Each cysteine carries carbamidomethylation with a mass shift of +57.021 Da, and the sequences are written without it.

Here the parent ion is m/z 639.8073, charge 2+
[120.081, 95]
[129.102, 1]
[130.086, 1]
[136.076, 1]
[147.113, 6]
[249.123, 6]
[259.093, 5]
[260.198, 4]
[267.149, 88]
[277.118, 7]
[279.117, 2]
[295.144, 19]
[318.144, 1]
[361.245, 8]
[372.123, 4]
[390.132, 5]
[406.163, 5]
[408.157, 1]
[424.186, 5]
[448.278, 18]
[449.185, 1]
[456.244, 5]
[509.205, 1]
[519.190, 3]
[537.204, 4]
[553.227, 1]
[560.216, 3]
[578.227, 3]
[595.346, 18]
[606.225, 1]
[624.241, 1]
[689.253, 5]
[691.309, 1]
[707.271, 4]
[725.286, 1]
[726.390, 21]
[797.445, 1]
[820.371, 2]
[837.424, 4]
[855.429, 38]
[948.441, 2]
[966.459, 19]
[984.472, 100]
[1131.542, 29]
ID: FFEEMFSTIK
Assignment confidence: firm
Formula: C61H87N11O17S | Explained intensity: 93% | Backbone bonds with an ion: 9 of 9 | Protein: DNA-directed RNA polymerase subunit (LOC113498815, A0A7E5W2L6) | Location: 1317-1326 | Species: Trichoplusia ni | Order not shown by the fragments: none
Peak assignments: 120.081 imm. F; 129.102 y1-H2O; 130.086 y1-NH3; 147.113 y1; 249.123 internal-FE-CO; 259.093 internal-EE; 260.198 y2; 267.149 a2; 277.118 internal-FE; 279.117 internal-MF; 295.144 b2; 361.245 y3; 372.123 internal-EEM-H2O; 390.132 internal-EEM; 406.163 internal-FEE; 408.157 internal-EMF; 424.186 b3; 448.278 y4; 537.204 internal-FEEM; 553.227 b4; 595.346 y5; 726.390 y6; 837.424 y7-H2O; 855.429 y7; 966.459 y8-H2O; 984.472 y8; 1131.542 y9

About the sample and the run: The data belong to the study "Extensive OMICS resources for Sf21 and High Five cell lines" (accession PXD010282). Species listed for the study: Spodoptera frugiperda and Trichoplusia ni. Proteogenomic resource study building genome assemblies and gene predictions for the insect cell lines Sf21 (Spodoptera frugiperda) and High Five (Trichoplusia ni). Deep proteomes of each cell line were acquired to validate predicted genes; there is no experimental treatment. Sample conditions: strain: High Five; material: cells; extract: tryptic peptides, high pH reversed-phase prefractionated; method: MaxQuant Andromeda peak list, HCD FTMS. Enzyme: trypsin. The software merged each recognised isotope cluster into one peak at charge 1.